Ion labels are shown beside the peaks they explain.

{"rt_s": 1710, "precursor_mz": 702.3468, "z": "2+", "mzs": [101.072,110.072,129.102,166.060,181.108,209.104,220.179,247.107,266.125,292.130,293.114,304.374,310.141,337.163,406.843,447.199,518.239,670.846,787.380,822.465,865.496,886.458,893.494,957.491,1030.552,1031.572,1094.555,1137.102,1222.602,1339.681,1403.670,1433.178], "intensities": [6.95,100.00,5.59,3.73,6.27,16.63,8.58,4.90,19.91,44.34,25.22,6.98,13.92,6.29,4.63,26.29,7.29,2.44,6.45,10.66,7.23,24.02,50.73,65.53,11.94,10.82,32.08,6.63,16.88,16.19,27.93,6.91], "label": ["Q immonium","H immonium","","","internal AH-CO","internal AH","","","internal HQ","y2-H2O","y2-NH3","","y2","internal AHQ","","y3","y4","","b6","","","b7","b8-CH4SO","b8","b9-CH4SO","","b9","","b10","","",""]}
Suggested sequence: RQQQM(+15.99)VVAHQY
Posterior probability: 0.99
Other possibilities: n/a
Chemical formula: C59H94N20O18S
Calculated monoisotopic mass: 1402.6776 Da
Precursor error: +1.1 ppm
Share of listed intensity explained: 80%
Bond coverage: 5 of 10
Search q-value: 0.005
Protein match: Tensin-3 (TNS3, Q68CZ2)
Protein positions: 591-601
Species: Homo sapiens
Neutral mass: 1402.679 Da

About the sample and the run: Sample: Homo sapiens. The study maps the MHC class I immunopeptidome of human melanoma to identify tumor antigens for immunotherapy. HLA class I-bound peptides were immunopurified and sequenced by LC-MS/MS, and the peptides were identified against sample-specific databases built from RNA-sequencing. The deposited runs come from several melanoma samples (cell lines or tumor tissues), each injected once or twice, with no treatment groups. Sample details: extract: MHC class I immunoprecipitated peptides. Note that the peptides were measured with no protease digestion. MS used: orbitrap.